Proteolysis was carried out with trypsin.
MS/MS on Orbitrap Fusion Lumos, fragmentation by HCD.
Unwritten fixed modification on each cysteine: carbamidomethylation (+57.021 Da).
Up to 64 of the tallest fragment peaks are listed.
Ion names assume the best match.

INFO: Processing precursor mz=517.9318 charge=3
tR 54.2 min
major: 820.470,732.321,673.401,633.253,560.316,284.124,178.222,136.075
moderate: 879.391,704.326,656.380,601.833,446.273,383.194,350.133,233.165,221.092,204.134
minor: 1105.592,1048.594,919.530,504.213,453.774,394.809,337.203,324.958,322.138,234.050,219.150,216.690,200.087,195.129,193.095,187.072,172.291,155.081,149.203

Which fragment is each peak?
204.134 y2+ | 446.273 y3+ | 560.316 y4+ | 673.401 y5+ | 337.203 y5++ | 820.470 y6+ | 919.530 y7+ | 1048.594 y8+ | 1105.592 y9+ | 601.833 y10++ | 221.092 b2+ | 350.133 b3+ | 504.213 b5+ | 633.253 b6+ | 732.321 b7+ | 879.391 b8+ | 656.380 y5-NH3+ | 193.095 a2+ | 322.138 a3+ | 704.326 a7+ | 155.081 PG internal | 187.072 GE internal | 284.124 GEP internal | 383.194 PGEV internal | 136.075 imm Y

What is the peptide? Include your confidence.
  YGEPGEVFINK(+114.04)GK | near certain